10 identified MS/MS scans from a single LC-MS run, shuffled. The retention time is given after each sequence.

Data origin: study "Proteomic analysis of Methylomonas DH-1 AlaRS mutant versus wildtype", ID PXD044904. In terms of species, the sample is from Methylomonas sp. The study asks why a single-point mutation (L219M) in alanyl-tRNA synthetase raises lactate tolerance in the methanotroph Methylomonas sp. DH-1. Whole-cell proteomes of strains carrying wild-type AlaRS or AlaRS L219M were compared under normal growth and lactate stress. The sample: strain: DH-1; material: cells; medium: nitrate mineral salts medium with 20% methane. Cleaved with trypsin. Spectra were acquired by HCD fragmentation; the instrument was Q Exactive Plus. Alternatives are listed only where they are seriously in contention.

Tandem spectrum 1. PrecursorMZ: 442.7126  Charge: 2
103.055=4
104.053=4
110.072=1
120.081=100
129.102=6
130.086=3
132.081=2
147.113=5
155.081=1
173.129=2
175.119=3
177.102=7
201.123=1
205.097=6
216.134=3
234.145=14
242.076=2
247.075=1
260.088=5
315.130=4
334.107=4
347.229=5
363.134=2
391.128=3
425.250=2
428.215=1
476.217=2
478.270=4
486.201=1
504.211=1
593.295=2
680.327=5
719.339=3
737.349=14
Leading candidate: FGSDMLSK (confidence 99%)
Labelled peaks:
147.11,y1
234.15,y2
347.23,y3
478.27,y4
593.30,y5
680.33,y6
737.35,y7
205.10,b2
129.10,y1-H2O
130.09,y1-NH3
216.13,y2-H2O
719.34,y7-H2O
177.10,a2
173.13,int(LS-CO)
201.12,int(LS)
242.08,int(GSD-H2O)
247.08,int(DM)
260.09,int(GSD)
334.11,int(SDM)
391.13,int(GSDM)
104.05,imm. M
120.08,imm. F
Elution time: 20.3 minutes

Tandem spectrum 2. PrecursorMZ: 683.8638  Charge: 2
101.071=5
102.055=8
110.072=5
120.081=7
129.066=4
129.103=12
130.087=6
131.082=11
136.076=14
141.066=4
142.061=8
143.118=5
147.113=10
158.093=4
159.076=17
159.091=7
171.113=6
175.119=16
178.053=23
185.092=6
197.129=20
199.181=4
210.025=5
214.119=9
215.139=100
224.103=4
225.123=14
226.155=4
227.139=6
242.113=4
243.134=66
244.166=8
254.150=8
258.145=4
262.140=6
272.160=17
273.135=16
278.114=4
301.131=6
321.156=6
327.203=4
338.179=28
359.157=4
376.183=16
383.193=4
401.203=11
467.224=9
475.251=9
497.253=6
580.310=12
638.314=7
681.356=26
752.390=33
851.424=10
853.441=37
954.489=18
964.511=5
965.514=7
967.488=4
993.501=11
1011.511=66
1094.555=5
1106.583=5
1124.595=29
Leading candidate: ELLGTTATLEYR (confidence 99%)
Labelled peaks:
175.12,y1
338.18,y2
467.22,y3
580.31,y4
681.36,y5
752.39,y6
853.44,y7
954.49,y8
1011.51,y9
1124.60,y10
243.13,b2
158.09,y1-NH3
321.16,y2-NH3
993.50,y9-H2O
497.25,y9-H2O++
1106.58,y10-H2O
225.12,b2-H2O
102.06,a1
215.14,a2
131.08,int(GT-CO)
141.07,int(GT-H2O)
143.12,int(LG-CO)
159.08,int(GT)
171.11,int(LG)
254.15,int(LGT-H2O)
272.16,int(LGT)
136.08,imm. Y
Elution time: 29.1 minutes

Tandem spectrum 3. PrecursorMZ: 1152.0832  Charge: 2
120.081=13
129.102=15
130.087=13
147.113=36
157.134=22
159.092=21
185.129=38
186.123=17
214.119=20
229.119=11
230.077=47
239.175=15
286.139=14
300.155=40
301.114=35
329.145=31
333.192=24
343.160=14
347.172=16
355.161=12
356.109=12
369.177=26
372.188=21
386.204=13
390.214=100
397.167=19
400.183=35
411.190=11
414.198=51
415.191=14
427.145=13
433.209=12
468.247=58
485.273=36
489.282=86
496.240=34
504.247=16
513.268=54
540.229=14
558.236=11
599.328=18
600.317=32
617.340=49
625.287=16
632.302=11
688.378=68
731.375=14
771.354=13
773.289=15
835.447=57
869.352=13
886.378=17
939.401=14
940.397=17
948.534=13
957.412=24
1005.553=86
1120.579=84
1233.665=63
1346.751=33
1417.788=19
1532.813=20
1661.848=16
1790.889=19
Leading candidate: LADNVEEDALIDGLFAQVGWK (confidence 99%)
Labelled peaks:
147.11,y1
333.19,y2
390.21,y3
489.28,y4
617.34,y5
688.38,y6
835.45,y7
948.53,y8
1005.55,y9
1120.58,y10
1233.67,y11
1346.75,y12
1417.79,y13
1532.81,y14
1661.85,y15
1790.89,y16
185.13,b2
300.16,b3
414.20,b4
513.27,b5
771.35,b7
886.38,b8
957.41,b9
129.10,y1-H2O
130.09,y1-NH3
600.32,y5-NH3
496.24,b5-NH3
625.29,b6-NH3
869.35,b8-NH3
939.40,b9-H2O
940.40,b9-NH3
157.13,a2
386.20,a4
485.27,a5
186.12,int(NV-CO)
214.12,int(NV)
229.12,int(VE)
230.08,int(DN)
286.14,int(IDG)
301.11,int(ADN)
329.15,int(DNV)
343.16,int(NVE)
347.17,int(FAQ)
400.18,int(ADNV)
433.21,int(DGLF)
120.08,imm. F
159.09,imm. W
Elution time: 57.1 minutes

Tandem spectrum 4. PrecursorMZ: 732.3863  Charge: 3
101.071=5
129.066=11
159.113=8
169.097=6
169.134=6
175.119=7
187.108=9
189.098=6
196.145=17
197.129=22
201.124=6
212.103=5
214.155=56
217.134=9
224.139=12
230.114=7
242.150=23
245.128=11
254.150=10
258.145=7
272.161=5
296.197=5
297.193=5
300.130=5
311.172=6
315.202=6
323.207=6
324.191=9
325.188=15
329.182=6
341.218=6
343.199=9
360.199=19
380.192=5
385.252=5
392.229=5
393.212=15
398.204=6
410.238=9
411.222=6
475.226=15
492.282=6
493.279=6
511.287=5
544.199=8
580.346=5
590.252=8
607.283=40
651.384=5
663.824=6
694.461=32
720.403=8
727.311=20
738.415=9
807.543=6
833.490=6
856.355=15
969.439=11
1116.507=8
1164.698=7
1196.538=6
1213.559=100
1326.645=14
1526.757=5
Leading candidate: QIVSVAASIIPFLEHDDANR (confidence 99%)
Labelled peaks:
175.12,y1
360.20,y3
475.23,y4
590.25,y5
727.31,y6
856.36,y7
969.44,y8
1116.51,y9
1213.56,y10
607.28,y10++
1326.65,y11
663.82,y11++
1526.76,y13
242.15,b2
341.22,b3
1196.54,y10-NH3
224.14,b2-H2O
323.21,b3-H2O
324.19,b3-NH3
410.24,b4-H2O
411.22,b4-NH3
580.35,b6-H2O
651.38,b7-H2O
738.42,b8-H2O
101.07,a1
214.16,a2
159.11,int(VS-CO)
169.10,int(VS-H2O)
187.11,int(VS)
201.12,int(SI)
212.10,int(AAS-H2O)
217.13,int(PF-CO)
230.11,int(AAS)
245.13,int(PF)
254.15,int(ASI-H2O)
258.15,int(SVA)
272.16,int(ASI)
329.18,int(SVAA)
343.20,int(AASI)
380.19,int(LEH)
Elution time: 45.1 minutes

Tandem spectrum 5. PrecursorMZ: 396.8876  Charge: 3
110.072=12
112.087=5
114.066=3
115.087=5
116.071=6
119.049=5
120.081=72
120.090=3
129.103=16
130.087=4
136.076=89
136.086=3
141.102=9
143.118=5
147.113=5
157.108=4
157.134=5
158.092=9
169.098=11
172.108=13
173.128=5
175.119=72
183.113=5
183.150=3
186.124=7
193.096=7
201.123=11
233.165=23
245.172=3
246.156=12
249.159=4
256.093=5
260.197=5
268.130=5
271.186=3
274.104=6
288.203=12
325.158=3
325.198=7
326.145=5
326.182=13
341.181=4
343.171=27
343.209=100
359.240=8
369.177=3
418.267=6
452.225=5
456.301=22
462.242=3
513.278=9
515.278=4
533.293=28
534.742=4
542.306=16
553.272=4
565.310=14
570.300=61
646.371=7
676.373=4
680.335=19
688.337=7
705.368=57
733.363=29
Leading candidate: RADLGGYLPAR (confidence 99%)
Labelled peaks:
175.12,y1
246.16,y2
343.21,y3
172.11,y3++
676.37,y6
343.17,b3
513.28,b5
570.30,b6
733.36,b7
157.11,y1-H2O
158.09,y1-NH3
325.20,y3-H2O
326.18,y3-NH3
326.15,b3-NH3
553.27,b6-NH3
542.31,a6
705.37,a7
141.10,int(PA-CO)
169.10,int(PA)
112.09,imm. R-NH3
136.08,imm. Y
Elution time: 20.4 minutes

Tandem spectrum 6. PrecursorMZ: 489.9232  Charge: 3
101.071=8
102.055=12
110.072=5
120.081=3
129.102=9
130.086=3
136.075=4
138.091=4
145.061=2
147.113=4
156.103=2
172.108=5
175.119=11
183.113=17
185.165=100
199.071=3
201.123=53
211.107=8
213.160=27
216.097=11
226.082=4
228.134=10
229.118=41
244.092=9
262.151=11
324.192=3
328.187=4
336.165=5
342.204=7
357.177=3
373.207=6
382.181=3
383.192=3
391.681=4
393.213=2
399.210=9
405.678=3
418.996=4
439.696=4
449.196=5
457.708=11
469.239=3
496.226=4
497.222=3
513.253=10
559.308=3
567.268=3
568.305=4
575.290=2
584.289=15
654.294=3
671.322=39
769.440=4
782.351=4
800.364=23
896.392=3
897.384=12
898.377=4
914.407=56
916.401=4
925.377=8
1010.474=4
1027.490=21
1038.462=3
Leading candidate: LVEVINESANHSR (confidence 99%)
Labelled peaks:
175.12,y1
262.15,y2
399.21,y3
513.25,y4
584.29,y5
671.32,y6
336.17,y6++
800.36,y7
914.41,y8
457.71,y8++
1027.49,y9
213.16,b2
342.20,b3
382.18,y3-NH3
496.23,y4-NH3
567.27,y5-NH3
654.29,y6-NH3
782.35,y7-H2O
391.68,y7-H2O++
896.39,y8-H2O
897.38,y8-NH3
449.20,y8-NH3++
1010.47,y9-NH3
324.19,b3-H2O
185.17,a2
201.12,int(VE-CO)
211.11,int(VE-H2O)
216.10,int(NE-CO)
226.08,int(NE-H2O)
228.13,int(IN)
229.12,int(VE)
244.09,int(NE)
328.19,int(VEV)
357.18,int(INE)
102.06,imm. E
110.07,imm. H
Elution time: 17.3 minutes

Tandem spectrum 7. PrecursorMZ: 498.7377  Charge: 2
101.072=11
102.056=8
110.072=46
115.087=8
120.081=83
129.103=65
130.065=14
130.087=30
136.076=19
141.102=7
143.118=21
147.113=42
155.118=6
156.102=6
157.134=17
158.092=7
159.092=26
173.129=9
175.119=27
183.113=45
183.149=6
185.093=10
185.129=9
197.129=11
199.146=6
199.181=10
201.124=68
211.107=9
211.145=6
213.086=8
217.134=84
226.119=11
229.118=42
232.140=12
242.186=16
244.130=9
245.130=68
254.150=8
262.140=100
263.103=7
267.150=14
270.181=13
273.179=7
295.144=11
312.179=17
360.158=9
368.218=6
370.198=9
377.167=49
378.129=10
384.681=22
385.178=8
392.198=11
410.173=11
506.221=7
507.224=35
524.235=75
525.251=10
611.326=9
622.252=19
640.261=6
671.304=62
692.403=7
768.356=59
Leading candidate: IDPFFDDK (confidence 99%)
Labelled peaks:
147.11,y1
262.14,y2
377.17,y3
524.24,y4
671.30,y5
768.36,y6
384.68,y6++
229.12,b2
129.10,y1-H2O
130.09,y1-NH3
244.13,y2-H2O
506.22,y4-H2O
211.11,b2-H2O
201.12,a2
185.09,int(DP-CO)
213.09,int(DP)
217.13,int(PF-CO)
245.13,int(PF)
263.10,int(FD)
267.15,int(FF-CO)
295.14,int(FF)
360.16,int(DPF)
378.13,int(FDD)
392.20,int(PFF)
410.17,int(FFD)
507.22,int(DPFF)
622.25,int(PFFDD)
120.08,imm. F
Elution time: 30.5 minutes

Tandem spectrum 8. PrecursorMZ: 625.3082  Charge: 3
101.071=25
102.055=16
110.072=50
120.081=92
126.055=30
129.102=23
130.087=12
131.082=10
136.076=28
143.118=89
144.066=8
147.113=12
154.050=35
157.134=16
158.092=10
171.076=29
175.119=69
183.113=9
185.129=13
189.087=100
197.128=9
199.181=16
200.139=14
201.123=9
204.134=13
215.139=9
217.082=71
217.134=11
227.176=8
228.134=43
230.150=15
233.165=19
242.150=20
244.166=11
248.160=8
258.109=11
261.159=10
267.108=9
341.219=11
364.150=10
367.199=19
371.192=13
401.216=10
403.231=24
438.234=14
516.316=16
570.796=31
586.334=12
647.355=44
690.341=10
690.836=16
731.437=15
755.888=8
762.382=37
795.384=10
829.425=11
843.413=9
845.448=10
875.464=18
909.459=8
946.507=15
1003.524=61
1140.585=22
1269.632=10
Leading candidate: SEFLQEHGAIDMIIDR (confidence 99%)
Labelled peaks:
175.12,y1
403.23,y3
516.32,y4
647.36,y5
762.38,y6
875.46,y7
438.23,y7++
946.51,y8
1003.52,y9
1140.59,y10
570.80,y10++
1269.63,y11
755.89,y13++
829.43,y14++
217.08,b2
364.15,b3
158.09,y1-NH3
690.34,y12-H2O++
690.84,y12-NH3++
189.09,a2
157.13,int(AI-CO)
185.13,int(AI)
199.18,int(II-CO)
227.18,int(II)
233.17,int(FL-CO)
242.15,int(LQ)
258.11,int(QE)
261.16,int(FL)
267.11,int(EH)
371.19,int(LQE)
101.07,imm. Q
102.06,imm. E
110.07,imm. H
120.08,imm. F
Elution time: 35.0 minutes

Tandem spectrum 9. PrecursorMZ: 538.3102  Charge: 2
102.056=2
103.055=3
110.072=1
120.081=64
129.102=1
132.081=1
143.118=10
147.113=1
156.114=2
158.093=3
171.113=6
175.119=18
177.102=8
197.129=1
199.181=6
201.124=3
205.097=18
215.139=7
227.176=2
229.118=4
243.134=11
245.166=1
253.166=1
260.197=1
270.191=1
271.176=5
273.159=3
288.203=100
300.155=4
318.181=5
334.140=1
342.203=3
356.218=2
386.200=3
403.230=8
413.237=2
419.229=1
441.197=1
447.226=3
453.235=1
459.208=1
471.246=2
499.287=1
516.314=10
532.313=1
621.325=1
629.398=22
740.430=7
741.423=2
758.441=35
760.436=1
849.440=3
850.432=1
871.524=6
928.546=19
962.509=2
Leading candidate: FGIELIDIR (confidence 99%)
Labelled peaks:
175.12,y1
288.20,y2
403.23,y3
516.31,y4
629.40,y5
758.44,y6
871.52,y7
928.55,y8
205.10,b2
318.18,b3
447.23,b4
158.09,y1-NH3
270.19,y2-H2O
271.18,y2-NH3
386.20,y3-NH3
499.29,y4-NH3
740.43,y6-H2O
177.10,a2
419.23,a4
143.12,int(GI-CO)
171.11,int(GI)
199.18,int(LI-CO)
201.12,int(ID-CO)
215.14,int(IE-CO)
227.18,int(LI)
229.12,int(ID)
243.13,int(IE)
300.16,int(GIE)
342.20,int(LID)
356.22,int(IEL)
413.24,int(GIEL)
471.25,int(ELID)
102.06,imm. E
120.08,imm. F
Elution time: 41.4 minutes

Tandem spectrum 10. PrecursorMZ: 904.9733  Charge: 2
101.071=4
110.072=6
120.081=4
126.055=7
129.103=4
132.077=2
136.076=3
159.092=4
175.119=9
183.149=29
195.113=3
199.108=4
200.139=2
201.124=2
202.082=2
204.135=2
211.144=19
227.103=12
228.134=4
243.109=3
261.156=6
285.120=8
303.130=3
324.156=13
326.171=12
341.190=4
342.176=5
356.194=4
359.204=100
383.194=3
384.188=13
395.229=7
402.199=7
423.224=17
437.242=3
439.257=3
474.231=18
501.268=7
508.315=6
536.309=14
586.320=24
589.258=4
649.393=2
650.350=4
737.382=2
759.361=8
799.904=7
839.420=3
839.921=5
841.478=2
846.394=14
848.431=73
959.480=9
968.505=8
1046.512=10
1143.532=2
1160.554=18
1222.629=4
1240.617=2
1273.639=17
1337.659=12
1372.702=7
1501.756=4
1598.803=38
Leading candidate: IPPEVLNSLSGIDDPSR (confidence 99%)
Labelled peaks:
175.12,y1
359.20,y3
474.23,y4
589.26,y5
759.36,y7
846.39,y8
959.48,y9
1046.51,y10
1160.55,y11
1273.64,y12
1372.70,y13
1501.76,y14
1598.80,y15
799.90,y15++
848.43,y16++
211.14,b2
437.24,b4
536.31,b5
649.39,b6
341.19,y3-H2O
342.18,y3-NH3
1143.53,y11-NH3
839.42,y16-H2O++
839.92,y16-NH3++
183.15,a2
508.32,a5
195.11,int(PP)
199.11,int(PE-CO)
200.14,int(LN-CO)
201.12,int(SL)
202.08,int(NS)
227.10,int(PE)
228.13,int(LN)
324.16,int(PPE)
326.17,int(PEV)
402.20,int(NSLS)
423.22,int(PPEV)
439.26,int(PEVL)
650.35,int(PPEVLN)
Elution time: 37.2 minutes